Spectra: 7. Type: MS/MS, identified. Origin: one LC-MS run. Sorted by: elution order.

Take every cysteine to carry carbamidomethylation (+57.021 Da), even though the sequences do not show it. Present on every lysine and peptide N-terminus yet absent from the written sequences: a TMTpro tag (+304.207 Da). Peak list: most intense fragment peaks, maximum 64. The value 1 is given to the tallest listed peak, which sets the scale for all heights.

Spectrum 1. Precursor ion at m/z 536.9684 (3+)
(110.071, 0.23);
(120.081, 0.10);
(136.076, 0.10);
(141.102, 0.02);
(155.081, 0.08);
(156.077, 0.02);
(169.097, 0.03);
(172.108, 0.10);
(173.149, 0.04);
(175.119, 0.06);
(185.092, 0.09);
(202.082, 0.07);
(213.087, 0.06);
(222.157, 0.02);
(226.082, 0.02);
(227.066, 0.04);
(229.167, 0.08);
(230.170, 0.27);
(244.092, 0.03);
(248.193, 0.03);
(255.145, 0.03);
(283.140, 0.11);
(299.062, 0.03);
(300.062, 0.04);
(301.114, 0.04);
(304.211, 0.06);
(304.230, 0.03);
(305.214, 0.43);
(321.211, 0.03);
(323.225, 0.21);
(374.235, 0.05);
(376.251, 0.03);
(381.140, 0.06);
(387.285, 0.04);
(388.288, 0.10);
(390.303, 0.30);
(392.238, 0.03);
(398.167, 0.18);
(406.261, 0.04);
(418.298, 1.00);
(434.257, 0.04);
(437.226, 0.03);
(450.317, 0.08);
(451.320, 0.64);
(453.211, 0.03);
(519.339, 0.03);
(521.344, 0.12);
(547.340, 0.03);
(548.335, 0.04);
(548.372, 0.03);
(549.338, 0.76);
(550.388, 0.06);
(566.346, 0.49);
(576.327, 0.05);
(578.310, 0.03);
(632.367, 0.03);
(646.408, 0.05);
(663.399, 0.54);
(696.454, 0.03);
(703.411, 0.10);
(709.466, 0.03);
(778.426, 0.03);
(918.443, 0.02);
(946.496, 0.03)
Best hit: LMPGQDPDK - 99%
Molecular formula: C58[13C]14H119N13[15N]4O21S
Precursor mass error: -0.3 ppm
Species: Mus musculus
Stretches of unproven order: P3-G4
Identified fragments:
- y1, 451.32
- y2, 566.35
- y3, 663.40
- y4, 778.43
- b1, 418.30
- b2, 549.34
- b4, 703.41
- b6, 946.50
- y2-H2O, 548.34
- a1, 390.30
- a2, 521.34
- internal PG, 155.08
- internal DP-CO, 185.09
- internal DP, 213.09
- internal QD, 244.09
- internal PGQ, 283.14
- internal GQD, 301.11
- internal PGQD, 398.17
- tag ion, 305.21

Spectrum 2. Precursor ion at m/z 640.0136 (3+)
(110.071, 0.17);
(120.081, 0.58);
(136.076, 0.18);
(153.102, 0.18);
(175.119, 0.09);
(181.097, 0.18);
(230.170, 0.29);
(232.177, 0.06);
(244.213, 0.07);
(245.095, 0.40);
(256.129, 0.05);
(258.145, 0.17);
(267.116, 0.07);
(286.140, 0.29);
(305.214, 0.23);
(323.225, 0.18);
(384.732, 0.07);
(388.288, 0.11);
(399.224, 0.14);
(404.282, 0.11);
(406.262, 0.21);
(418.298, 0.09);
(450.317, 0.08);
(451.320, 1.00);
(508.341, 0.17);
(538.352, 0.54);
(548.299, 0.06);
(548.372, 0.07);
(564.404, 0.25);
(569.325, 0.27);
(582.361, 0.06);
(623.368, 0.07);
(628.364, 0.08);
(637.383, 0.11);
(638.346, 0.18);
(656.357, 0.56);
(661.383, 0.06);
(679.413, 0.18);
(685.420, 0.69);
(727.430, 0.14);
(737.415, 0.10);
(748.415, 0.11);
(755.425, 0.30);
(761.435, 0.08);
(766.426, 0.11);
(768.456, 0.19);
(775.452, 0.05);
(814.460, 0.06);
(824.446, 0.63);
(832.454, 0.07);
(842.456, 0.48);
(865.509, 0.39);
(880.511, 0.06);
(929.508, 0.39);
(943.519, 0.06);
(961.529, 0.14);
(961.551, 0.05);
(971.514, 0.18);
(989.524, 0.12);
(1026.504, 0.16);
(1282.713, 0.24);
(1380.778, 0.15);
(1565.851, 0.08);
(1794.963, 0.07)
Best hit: TYSVSFPM[Oxidation]FSK - 99%
Molecular formula: C77[13C]14H138N14[15N]4O24S
Precursor mass error: -0.7 ppm
Species: Mus musculus
Stretches of unproven order: none
Identified fragments:
- y1, 451.32
- y2, 538.35
- y3, 685.42
- y4, 832.45
- y5, 929.51
- b1, 406.26
- b2, 569.33
- b3, 656.36
- b4, 755.43
- b5, 842.46
- b6, 989.52
- y4-CH4SO, 768.46
- y5-CH4SO, 865.51
- b3-H2O, 638.35
- b4-H2O, 737.42
- b5-H2O, 824.45
- b6-H2O, 971.51
- a3, 628.36
- a4, 727.43
- a5, 814.46
- a6, 961.53
- internal PM[Oxidation], 245.10
- F immonium, 120.08
- Y immonium, 136.08
- tag ion, 305.21

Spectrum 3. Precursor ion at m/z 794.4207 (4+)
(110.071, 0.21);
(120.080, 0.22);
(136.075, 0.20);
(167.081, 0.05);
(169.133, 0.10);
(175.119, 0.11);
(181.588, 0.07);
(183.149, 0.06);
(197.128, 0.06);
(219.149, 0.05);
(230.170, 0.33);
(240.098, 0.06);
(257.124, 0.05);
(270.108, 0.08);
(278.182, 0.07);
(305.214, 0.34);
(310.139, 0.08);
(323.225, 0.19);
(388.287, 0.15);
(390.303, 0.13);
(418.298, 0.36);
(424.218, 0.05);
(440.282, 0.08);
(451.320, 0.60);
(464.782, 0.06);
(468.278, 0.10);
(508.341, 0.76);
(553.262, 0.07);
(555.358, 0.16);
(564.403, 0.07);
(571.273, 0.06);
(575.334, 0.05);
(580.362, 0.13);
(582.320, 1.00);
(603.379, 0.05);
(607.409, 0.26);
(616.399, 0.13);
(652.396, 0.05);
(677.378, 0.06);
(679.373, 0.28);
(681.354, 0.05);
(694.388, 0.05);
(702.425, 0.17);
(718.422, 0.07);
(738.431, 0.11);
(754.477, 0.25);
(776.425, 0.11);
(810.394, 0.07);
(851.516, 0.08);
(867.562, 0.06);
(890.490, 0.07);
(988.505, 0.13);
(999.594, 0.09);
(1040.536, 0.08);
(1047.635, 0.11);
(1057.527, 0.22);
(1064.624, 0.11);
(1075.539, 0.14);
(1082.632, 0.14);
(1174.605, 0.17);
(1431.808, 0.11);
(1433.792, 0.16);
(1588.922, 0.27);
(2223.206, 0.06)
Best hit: YGGPPPDSVYSGQQPSVGTEIFVGK - 99%
Molecular formula: C132[13C]14H222N30[15N]4O44
Precursor mass error: +0.2 ppm
Species: Mus musculus
Stretches of unproven order: P6-D7, Y10-E20
Identified fragments:
- y1, 451.32
- y2, 508.34
- y3, 607.41
- y4, 754.48
- y5, 867.56
- b1, 468.28
- b3, 582.32
- b4, 679.37
- b5, 776.43
- b7, 988.51
- b8, 1075.54
- b9, 1174.61
- b8-H2O, 1057.53
- a1, 440.28
- internal QQ, 257.12
- internal PPD, 310.14
- internal PSVGTE, 571.27
- F immonium, 120.08
- Y immonium, 136.08
- tag ion, 305.21

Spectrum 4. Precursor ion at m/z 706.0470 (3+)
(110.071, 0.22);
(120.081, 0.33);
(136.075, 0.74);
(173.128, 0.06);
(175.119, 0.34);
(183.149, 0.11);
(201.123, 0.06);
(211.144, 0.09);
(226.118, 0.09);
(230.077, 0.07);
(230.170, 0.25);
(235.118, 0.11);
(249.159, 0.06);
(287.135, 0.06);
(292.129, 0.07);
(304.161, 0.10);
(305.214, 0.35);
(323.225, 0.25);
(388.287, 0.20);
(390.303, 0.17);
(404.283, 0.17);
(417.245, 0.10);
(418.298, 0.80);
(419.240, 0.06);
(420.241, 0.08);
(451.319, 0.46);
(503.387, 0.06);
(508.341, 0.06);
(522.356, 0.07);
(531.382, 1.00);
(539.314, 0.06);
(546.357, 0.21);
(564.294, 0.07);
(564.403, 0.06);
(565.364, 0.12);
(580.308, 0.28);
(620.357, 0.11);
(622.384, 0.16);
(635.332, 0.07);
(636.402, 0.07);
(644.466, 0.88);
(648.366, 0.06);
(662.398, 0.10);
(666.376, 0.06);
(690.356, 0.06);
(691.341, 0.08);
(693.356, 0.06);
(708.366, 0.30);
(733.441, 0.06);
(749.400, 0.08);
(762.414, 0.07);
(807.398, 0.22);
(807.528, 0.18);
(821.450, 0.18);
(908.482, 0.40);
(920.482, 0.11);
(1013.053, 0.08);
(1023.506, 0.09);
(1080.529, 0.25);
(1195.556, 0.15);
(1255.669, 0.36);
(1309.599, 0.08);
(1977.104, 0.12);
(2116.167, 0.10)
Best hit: LILYNDGDSLQYIER - 99%
Molecular formula: C89[13C]7H151N21[15N]2O30
Precursor mass error: +0.9 ppm
Species: Mus musculus
Stretches of unproven order: none
Identified fragments:
- y1, 175.12
- y2, 304.16
- y3, 417.25
- y4, 580.31
- y5, 708.37
- y6, 821.45
- y7, 908.48
- y8, 1023.51
- y9, 1080.53
- y10, 1195.56
- y11, 1309.60
- b1, 418.30
- b2, 531.38
- b3, 644.47
- b4, 807.53
- y2-NH3, 287.14
- y5-H2O, 690.36
- y5-NH3, 691.34
- a1, 390.30
- a2, 503.39
- internal SL-CO, 173.13
- internal SL, 201.12
- internal ND, 230.08
- internal QY, 292.13
- Y immonium, 136.08
- tag ion, 305.21

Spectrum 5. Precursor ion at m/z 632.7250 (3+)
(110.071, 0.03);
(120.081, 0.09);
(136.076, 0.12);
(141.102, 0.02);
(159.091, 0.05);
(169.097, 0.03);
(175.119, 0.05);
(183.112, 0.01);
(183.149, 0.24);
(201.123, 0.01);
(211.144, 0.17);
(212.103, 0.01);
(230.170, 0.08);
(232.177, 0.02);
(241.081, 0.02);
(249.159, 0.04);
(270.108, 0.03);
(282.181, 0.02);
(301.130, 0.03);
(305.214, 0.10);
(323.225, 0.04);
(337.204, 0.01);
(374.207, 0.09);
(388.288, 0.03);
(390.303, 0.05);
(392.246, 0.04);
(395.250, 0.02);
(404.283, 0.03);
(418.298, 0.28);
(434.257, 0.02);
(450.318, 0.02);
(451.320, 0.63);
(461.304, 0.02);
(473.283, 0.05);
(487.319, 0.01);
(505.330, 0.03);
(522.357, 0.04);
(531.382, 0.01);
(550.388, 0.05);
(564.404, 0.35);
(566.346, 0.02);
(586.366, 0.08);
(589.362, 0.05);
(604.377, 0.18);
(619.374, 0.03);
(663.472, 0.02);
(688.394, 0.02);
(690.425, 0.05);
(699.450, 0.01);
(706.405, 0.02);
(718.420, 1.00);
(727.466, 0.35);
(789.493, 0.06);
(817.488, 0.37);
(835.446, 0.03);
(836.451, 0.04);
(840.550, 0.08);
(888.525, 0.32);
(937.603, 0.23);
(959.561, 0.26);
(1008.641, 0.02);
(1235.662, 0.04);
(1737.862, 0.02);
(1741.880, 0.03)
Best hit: LWNVAAPLYLK - 99%
Molecular formula: C80[13C]14H148N16[15N]4O20
Precursor mass error: +0.1 ppm
Species: Mus musculus
Stretches of unproven order: none
Identified fragments:
- y1, 451.32
- y2, 564.40
- y3, 727.47
- y4, 840.55
- y5, 937.60
- y6, 1008.64
- b1, 418.30
- b2, 604.38
- b3, 718.42
- b4, 817.49
- b5, 888.53
- b6, 959.56
- b2-H2O, 586.37
- a1, 390.30
- a3, 690.43
- a4, 789.49
- internal AP-CO, 141.10
- internal AP, 169.10
- internal PL-CO, 183.15
- internal PL, 211.14
- internal APL, 282.18
- internal WN, 301.13
- internal PLY, 374.21
- Y immonium, 136.08
- W immonium, 159.09
- tag ion, 305.21
Likely co-fragmented peptide: SLNSEMDNILANLR/3 at m/z 632.01, with y1 175.12, y4 473.28, b2 505.33, b3 619.37, y6 699.45, b4 706.41, b5 835.45

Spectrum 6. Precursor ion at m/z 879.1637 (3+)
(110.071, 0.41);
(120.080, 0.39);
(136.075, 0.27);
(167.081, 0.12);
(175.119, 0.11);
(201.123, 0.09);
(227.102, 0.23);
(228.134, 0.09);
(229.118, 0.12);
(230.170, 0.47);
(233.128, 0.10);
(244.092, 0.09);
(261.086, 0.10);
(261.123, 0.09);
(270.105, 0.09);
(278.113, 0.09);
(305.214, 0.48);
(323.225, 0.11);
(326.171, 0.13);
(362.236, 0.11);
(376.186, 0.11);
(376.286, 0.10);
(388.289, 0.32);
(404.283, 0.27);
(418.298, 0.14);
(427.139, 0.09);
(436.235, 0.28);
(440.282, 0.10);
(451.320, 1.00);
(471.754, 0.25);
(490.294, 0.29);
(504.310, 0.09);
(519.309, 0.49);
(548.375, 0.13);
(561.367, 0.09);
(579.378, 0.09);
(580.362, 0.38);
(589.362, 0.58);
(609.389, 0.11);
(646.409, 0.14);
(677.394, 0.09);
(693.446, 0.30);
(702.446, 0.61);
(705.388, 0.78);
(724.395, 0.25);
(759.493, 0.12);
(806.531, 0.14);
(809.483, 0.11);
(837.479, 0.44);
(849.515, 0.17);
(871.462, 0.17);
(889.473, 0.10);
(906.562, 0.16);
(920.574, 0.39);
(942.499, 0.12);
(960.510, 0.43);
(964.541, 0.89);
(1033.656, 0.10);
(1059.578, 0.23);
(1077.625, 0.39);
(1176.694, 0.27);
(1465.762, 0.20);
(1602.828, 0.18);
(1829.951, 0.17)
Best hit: GQVLFDLVCEHLNLLEK - 99%
Molecular formula: C107[13C]14H197N25[15N]4O33S
Precursor mass error: -0.3 ppm
Species: Mus musculus
Stretches of unproven order: C9-E10
Identified fragments:
- y1, 451.32
- y2, 580.36
- y3, 693.45
- y4, 806.53
- y5, 920.57
- y6, 1033.66
- b1, 362.24
- b2, 490.29
- b3, 589.36
- b4, 702.45
- b5, 849.52
- b6, 964.54
- b7, 1077.63
- b8, 1176.69
- b10, 1465.76
- b11, 1602.83
- b13, 1829.95
- a3, 561.37
- internal DL-CO, 201.12
- internal QV, 228.13
- internal DL, 229.12
- internal LFD, 376.19
- internal CEH, 427.14
- H immonium, 110.07
- F immonium, 120.08
- tag ion, 305.21

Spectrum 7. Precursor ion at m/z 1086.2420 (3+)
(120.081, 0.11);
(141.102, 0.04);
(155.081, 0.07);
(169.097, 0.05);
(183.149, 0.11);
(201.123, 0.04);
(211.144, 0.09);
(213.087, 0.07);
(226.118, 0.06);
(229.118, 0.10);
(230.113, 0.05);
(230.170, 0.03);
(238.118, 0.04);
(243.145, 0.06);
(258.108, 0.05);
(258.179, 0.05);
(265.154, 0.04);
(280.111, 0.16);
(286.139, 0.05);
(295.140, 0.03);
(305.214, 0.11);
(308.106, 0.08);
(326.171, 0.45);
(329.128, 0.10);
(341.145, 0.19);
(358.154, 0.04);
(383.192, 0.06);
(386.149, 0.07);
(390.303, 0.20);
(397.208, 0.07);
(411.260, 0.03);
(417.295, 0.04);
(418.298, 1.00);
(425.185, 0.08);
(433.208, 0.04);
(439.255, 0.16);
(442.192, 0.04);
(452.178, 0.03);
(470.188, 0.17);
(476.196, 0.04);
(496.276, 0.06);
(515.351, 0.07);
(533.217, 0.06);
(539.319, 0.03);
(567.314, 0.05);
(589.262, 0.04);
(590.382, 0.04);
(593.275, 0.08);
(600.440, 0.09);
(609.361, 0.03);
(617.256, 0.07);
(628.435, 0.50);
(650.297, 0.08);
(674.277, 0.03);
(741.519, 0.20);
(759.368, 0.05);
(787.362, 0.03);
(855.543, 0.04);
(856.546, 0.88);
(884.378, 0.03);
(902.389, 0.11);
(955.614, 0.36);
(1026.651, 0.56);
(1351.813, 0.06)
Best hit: LPIIDVAPLDIGAPDQEFGLDIGPACFV - 90%
Molecular formula: C144[13C]7H235N31[15N]2O44S
Precursor mass error: -0.6 ppm
Species: Mus musculus
Stretches of unproven order: P8-D10, I11-I22, P24-A25, F27-V28
Identified fragments:
- y2, 265.15
- y3, 425.19
- y5, 593.28
- y6, 650.30
- b1, 418.30
- b2, 515.35
- b3, 628.44
- b4, 741.52
- b5, 856.55
- b6, 955.61
- b7, 1026.65
- b10, 1351.81
- a1, 390.30
- a3, 600.44
- internal AP-CO, 141.10
- internal GP, 155.08
- internal AP, 169.10
- internal PI-CO, 183.15
- internal ID-CO, 201.12
- internal PI, 211.14
- internal PD, 213.09
- internal GAP, 226.12
- internal ID, 229.12
- internal QE-CO, 230.11
- internal QE, 258.11
- internal CF-CO, 280.11
- internal DVA, 286.14
- internal CF, 308.11
- internal PLD, 326.17
- internal PAC, 329.13
- internal PDQ, 341.15
- internal DVAP, 383.19
- internal GPAC, 386.15
- internal APLD, 397.21
- internal FGLD, 433.21
- internal PIID, 439.26
- internal PDQE, 470.19
- internal PACF, 476.20
- internal PLDIG, 496.28
- internal PLDIGA, 567.31
- internal PIIDVA, 609.36
- internal PDQEF, 617.26
- internal PDQEFG, 674.28
- F immonium, 120.08
- tag ion, 305.21

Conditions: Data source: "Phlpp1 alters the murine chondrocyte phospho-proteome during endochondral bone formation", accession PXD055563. The origin of the sample is Mus musculus. The proteins had been digested by trypsin. The experiment used Orbitrap Fusion Lumos as its mass spectrometer.